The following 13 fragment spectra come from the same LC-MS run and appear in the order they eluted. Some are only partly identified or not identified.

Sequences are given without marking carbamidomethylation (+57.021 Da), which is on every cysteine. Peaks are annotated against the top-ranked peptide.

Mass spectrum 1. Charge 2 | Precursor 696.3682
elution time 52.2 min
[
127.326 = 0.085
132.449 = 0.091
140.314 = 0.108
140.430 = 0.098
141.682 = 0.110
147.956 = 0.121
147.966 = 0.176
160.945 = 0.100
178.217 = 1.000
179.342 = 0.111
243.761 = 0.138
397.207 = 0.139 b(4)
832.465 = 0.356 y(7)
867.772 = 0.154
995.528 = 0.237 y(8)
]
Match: [-17.0265]-QSVVYGGK[+114.0429]STIR [toss-up]

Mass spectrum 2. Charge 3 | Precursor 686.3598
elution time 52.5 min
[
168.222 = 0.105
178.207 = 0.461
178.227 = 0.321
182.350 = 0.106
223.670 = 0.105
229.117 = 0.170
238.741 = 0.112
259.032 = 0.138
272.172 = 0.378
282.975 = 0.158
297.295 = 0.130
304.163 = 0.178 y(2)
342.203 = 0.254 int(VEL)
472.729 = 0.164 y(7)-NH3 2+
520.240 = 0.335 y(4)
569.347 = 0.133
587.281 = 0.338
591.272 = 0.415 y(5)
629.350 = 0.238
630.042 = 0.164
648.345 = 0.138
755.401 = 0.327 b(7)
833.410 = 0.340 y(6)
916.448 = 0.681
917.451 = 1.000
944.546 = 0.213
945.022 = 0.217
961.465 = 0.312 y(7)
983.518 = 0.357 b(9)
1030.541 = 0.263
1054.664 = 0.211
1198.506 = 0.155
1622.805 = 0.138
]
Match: KGIQEAQVELQK[+114.0429]ASEER [very likely]
Theoretical neutral mass: 2056.0549 Da; Intensity explained: 31%; Residues whose order the peaks leave open: K1-Q7, V8-E9, S14-E15, E16-R17

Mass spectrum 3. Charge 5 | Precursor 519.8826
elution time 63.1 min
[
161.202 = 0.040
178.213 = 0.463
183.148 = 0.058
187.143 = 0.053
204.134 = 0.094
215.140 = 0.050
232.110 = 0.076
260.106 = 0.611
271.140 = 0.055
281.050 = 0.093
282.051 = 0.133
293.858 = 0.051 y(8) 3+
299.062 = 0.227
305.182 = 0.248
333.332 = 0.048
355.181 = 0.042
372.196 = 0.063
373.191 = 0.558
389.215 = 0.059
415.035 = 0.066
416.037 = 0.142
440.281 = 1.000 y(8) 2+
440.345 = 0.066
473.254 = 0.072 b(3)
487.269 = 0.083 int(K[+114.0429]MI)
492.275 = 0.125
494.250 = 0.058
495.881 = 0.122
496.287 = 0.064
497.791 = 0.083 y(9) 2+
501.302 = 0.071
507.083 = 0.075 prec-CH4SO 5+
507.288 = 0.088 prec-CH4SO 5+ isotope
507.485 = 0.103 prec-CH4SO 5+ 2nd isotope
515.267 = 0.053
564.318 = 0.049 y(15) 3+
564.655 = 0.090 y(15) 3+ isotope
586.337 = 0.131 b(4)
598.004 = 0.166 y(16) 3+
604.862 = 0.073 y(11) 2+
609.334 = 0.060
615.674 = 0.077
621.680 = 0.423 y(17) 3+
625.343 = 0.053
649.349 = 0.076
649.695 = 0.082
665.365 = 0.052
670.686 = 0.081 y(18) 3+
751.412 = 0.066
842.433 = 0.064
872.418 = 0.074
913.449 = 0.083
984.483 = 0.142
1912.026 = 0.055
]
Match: VK[+114.0429]MIM[+15.9949]ATNRPDTLDPALLRPGR [very likely]
Theoretical neutral mass: 2594.3785 Da; Intensity explained: 36%; Residues whose order the peaks leave open: V1-M3, N8-D11, T12-L13, P15-R22

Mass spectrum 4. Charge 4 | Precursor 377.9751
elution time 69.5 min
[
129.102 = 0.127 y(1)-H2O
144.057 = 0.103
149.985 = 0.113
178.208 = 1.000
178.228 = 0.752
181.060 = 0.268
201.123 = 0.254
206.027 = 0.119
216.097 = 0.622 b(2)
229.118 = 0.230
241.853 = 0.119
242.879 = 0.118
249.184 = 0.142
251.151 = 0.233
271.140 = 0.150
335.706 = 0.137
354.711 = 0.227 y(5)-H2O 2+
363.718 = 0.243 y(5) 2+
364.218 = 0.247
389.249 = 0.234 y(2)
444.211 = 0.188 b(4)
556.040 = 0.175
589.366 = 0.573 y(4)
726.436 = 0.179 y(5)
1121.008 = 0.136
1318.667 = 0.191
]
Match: SQLDIIIHSLK[+114.0429]K [very likely]
Theoretical neutral mass: 1507.8722 Da; Intensity explained: 35%; Residues whose order the peaks leave open: S1-Q2, L3-D4, S9-L10, K11-K12

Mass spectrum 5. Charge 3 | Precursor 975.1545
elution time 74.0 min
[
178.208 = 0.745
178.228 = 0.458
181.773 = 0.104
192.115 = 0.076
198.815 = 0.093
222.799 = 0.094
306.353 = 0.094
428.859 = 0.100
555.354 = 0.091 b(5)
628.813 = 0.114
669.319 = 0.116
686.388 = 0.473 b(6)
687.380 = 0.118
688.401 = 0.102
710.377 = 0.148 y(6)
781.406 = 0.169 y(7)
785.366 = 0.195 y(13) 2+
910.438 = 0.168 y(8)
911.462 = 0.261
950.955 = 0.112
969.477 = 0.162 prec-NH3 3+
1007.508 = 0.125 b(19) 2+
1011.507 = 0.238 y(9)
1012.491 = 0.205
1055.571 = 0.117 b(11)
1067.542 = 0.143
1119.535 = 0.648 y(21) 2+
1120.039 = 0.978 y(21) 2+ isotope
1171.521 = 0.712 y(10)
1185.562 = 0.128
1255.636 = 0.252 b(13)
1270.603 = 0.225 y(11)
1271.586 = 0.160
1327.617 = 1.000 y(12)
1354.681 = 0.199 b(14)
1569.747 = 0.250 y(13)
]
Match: KIAELMPGASGAEVK[+114.0429]GVCTEAGMYALR [very likely]
Theoretical neutral mass: 2922.4402 Da; Intensity explained: 66%; Residues whose order the peaks leave open: K1-L5, P7-G11, A12-E13, G22-R27

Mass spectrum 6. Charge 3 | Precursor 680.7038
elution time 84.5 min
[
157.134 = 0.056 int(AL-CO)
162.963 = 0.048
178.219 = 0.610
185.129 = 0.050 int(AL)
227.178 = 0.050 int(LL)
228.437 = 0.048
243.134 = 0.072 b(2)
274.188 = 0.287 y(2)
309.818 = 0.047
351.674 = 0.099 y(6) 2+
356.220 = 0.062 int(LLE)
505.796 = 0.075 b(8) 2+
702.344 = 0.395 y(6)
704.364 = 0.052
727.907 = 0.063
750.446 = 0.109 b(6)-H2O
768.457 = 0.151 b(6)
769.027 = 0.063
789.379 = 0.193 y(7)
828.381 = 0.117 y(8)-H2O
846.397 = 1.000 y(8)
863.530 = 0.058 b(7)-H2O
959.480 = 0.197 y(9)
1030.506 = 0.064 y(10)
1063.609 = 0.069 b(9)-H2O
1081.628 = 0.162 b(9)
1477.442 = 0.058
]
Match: ELK[+114.0429]AVLLEALGSPSEDVR [very likely]
Theoretical neutral mass: 2039.0899 Da; Intensity explained: 77%; Residues whose order the peaks leave open: E1-L2, K3-L6, L7-E8, P13-D16, V17-R18

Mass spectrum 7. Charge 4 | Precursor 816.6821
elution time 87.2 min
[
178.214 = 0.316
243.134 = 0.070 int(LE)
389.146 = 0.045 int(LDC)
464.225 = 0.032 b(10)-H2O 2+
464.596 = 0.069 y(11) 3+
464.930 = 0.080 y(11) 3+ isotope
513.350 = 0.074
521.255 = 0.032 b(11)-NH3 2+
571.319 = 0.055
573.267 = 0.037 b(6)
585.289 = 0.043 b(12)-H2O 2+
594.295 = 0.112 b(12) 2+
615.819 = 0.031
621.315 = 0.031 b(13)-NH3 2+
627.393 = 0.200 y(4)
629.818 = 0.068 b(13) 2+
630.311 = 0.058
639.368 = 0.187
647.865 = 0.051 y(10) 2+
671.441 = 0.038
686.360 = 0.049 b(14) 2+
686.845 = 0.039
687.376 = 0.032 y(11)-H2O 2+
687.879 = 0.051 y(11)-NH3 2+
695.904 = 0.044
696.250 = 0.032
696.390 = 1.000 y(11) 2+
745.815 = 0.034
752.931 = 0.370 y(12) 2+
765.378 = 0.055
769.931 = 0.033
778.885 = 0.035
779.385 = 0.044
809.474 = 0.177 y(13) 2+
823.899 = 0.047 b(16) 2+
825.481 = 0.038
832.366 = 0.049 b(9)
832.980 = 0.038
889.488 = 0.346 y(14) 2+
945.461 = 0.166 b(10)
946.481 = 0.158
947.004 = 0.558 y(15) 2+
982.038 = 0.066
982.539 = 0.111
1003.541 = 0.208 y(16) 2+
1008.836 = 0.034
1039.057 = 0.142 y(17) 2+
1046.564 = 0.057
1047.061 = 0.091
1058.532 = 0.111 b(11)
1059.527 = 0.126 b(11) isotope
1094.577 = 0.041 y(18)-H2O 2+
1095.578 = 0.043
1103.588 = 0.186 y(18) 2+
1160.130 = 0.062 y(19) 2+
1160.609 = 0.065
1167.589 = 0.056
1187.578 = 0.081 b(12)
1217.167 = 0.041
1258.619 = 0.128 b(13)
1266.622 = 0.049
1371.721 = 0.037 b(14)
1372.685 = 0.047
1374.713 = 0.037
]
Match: KDGNASGTTLLEALDCILPPTRPTDK[+114.0429]PLR [very likely]
Theoretical neutral mass: 3262.6980 Da; Intensity explained: 71%; Residues whose order the peaks leave open: K1-S6, G7-T9, P20-D25, K26-R29

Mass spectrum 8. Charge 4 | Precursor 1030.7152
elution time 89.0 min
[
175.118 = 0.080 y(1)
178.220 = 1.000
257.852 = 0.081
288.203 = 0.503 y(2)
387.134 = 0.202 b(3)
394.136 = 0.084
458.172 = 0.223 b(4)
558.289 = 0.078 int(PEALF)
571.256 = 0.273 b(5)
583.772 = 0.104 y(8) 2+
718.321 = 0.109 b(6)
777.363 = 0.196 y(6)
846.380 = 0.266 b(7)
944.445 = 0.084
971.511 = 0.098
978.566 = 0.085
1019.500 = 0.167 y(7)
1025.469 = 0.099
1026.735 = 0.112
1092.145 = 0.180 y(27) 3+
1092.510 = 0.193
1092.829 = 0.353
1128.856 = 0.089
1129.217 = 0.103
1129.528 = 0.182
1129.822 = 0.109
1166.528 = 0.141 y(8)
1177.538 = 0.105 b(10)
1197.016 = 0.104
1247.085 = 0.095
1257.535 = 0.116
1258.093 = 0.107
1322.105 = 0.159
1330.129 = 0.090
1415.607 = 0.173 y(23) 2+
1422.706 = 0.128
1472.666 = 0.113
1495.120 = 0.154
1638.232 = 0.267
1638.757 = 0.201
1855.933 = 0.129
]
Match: CPEALFQPSFLGMESCGIHETTFNSIM[+15.9949]K[+114.0429]CDVDIR [very likely]
Theoretical neutral mass: 4118.8305 Da; Intensity explained: 39%; Residues whose order the peaks leave open: C1-E3, P8-F10, G12-I26, C29-D32

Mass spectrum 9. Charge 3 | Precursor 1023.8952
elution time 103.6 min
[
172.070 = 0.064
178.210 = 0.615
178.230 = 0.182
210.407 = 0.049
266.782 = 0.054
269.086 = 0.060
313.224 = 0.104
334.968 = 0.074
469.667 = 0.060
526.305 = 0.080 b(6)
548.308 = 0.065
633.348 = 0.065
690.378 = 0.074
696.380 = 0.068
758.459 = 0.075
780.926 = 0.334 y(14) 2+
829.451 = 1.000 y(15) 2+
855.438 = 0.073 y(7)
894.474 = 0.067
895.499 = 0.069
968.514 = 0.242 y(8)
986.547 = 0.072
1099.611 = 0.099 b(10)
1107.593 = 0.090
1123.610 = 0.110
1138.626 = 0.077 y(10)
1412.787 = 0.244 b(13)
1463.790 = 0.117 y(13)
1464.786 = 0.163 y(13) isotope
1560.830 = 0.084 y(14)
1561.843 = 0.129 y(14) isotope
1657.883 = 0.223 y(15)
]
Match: LGGIGQFLAK[+114.0429]AIEPPPLDAVIEAEHTLR [very likely]
Theoretical neutral mass: 3068.6659 Da; Intensity explained: 59%; Residues whose order the peaks leave open: L1-Q6, F7-K10, A11-E13, P16-D18, A19-V20, E22-R28

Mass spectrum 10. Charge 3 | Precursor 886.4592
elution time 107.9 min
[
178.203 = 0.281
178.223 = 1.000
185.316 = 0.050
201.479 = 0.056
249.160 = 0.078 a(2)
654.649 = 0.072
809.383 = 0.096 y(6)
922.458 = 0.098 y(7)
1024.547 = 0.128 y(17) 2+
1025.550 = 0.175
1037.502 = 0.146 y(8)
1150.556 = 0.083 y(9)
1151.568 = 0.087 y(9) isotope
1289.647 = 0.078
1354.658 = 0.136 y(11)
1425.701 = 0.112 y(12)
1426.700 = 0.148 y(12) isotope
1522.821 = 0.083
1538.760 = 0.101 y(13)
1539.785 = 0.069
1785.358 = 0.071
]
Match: LYTTMPVAK[+114.0429]LAGFLDLTEQEFR [very likely]
Theoretical neutral mass: 2656.3571 Da; Intensity explained: 39%; Residues whose order the peaks leave open: L1-M5, P6-K9, G12-F13, T17-R22

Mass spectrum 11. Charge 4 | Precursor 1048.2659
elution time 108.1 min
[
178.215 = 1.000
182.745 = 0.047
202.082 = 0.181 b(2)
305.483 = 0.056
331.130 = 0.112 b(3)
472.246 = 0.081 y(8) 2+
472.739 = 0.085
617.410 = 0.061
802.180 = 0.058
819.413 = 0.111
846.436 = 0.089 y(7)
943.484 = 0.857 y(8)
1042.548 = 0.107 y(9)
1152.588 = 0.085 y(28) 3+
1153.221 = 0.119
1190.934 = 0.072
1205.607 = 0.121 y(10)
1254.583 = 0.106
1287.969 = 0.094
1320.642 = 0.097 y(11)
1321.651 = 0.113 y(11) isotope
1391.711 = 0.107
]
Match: SNEYQLIDCAQYFLDKIDVIK[+114.0429]QADYVPSDQDLLR [long shot]; or SNEYQLIDCAQYFLDK[+114.0429]IDVIKQADYVPSDQDLLR [long shot]
The doubt is over which residue is modified.

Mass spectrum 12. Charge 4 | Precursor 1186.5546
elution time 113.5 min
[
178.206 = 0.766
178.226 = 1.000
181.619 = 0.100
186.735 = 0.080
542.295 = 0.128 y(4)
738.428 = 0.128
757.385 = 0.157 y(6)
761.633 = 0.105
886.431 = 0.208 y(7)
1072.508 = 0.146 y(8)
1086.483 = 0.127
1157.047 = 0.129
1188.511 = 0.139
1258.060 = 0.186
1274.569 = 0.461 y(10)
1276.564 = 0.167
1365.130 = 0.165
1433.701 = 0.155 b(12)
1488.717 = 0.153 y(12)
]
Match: GLATFCLDK[+114.0429]EALKDEYDDLSDLTAAQQETLSDWESQFTFK [toss-up]; or GLATFCLDKEALK[+114.0429]DEYDDLSDLTAAQQETLSDWESQFTFK [long shot]
The doubt is over which residue is modified.

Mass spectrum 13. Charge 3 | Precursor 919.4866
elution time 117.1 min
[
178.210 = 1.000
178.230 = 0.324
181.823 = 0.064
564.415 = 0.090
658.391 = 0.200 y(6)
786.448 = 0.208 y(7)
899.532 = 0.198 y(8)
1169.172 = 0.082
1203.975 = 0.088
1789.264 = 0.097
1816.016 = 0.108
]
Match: VTDPYNDLVK[+114.0429]EELNIIQGALELR [toss-up]

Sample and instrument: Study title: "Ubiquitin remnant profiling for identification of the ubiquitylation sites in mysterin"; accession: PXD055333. The material is from Homo sapiens. Sample details: strain: HEK293T; material: cells; genotype: mysterin RING finger mutant (H4014N) overexpression; extract: K-ε-GG ubiquitin remnant peptide enrichment. The digest was prepared with trypsin. MS instrument: Orbitrap Fusion Lumos | fragmentation: HCD.